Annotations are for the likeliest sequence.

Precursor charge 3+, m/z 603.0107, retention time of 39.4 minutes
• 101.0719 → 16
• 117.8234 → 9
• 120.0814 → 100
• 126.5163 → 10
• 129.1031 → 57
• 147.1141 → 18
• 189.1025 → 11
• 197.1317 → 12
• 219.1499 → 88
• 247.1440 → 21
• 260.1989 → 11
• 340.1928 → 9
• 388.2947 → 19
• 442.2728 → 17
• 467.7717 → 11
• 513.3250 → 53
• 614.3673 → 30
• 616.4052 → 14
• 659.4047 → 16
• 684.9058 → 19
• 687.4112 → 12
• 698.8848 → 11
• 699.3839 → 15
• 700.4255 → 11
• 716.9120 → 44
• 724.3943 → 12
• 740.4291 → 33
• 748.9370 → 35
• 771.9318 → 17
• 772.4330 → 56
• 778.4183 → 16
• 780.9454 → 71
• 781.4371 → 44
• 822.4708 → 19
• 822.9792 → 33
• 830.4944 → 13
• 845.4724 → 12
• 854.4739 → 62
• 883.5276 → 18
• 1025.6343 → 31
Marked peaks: 147.1141 y1, 260.1989 y2, 388.2947 y3, 616.4052 y5, 830.4944 y7, 659.4047 y11++, 716.9120 y12++, 780.9454 y13++, 854.4739 y14++, 247.1440 b2, 129.1031 y1-H2O, 771.9318 y13-H2O++, 772.4330 y13-NH3++, 845.4724 y14-H2O++, 219.1499 a2, 101.0719 imm(Q), 120.0814 imm(F)
Proposed peptide: VFQDM(+15.99)VLKDVLDKLK
Estimated confidence: 0.99
PTMs: oxidation on M5 | Elemental formula: C82H139N19O24S | Calculated mass: 1805.9961 Da | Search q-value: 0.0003 | Protein: protein-glutamate O-methyltransferase (C3Y92_05190, A0A4P6HNE5) | Location: 101-115 | Precursor neutral mass: 1806.010 Da

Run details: Digestion enzyme: trypsin. The spectra come from Orbitrap Exploris 480, and fragmentation was by HCD.